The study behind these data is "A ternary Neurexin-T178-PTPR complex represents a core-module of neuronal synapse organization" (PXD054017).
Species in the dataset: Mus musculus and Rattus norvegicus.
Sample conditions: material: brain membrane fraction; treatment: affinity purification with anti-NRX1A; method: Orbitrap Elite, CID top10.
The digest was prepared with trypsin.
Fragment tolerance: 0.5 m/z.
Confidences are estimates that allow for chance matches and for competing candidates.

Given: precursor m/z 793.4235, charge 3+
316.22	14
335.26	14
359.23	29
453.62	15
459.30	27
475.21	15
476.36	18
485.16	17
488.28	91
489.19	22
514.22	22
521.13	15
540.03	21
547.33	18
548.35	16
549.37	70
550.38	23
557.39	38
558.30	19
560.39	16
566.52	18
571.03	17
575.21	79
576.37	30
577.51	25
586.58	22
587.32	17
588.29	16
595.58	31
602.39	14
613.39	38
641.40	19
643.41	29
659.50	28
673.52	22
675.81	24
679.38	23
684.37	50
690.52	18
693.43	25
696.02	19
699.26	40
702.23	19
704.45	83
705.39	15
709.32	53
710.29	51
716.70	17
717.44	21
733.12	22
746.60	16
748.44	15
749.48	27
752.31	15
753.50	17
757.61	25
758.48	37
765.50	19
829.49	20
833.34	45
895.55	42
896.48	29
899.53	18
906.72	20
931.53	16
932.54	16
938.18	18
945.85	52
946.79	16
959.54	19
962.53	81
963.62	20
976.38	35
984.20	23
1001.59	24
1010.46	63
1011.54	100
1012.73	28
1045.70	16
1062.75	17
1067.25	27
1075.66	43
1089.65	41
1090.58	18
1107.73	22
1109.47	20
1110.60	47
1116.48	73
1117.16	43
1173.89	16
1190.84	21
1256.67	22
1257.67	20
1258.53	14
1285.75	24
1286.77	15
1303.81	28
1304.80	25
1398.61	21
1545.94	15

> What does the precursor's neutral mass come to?
The calculation (m/z − 1.00728) × 3 returns 2377.249 Da.

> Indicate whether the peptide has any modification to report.
No modifications to list.

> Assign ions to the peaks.
| m/z | ion |
|---|---|
| 359.23 | y3 |
| 488.28 | y4 |
| 489.19 | y4 isotope |
| 514.22 | b5 |
| 557.39 | y5-H2O |
| 558.30 | y5-H2O isotope |
| 575.21 | y5 |
| 576.37 | y5 isotope |
| 613.39 | b6 |
| 643.41 | b12-H2O++ |
| 702.23 | y12++ |
| 704.45 | y6 |
| 705.39 | y6 isotope |
| 709.32 | b13++ |
| 748.44 | a7 |
| 758.48 | y13++ or b7-H2O |
| 833.34 | y7 |
| 945.85 | b17++ |
| 962.53 | y8 |
| 963.62 | y8 isotope |
| 1001.59 | b18-H2O++ |
| 1010.46 | b18++ |
| 1067.25 | b19++ |
| 1075.66 | y9 |
| 1089.65 | b10 |
| 1090.58 | b10 isotope |
| 1116.48 | b20++ |
| 1285.75 | b12-H2O |
| 1286.77 | b12-H2O isotope |
| 1303.81 | b12 |
| 1304.80 | b12 isotope |
| 1545.94 | b14 |

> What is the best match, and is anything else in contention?
TSEPVVYSLITLLEEESEIVK
ID confidence: 0.99

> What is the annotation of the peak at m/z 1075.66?
m/z 1075.66 = y9; the last 9 residues (LEEESEIVK), charge 1+.

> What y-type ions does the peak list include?
y3, y4, y5, y6, y7, y8, y9 and y12.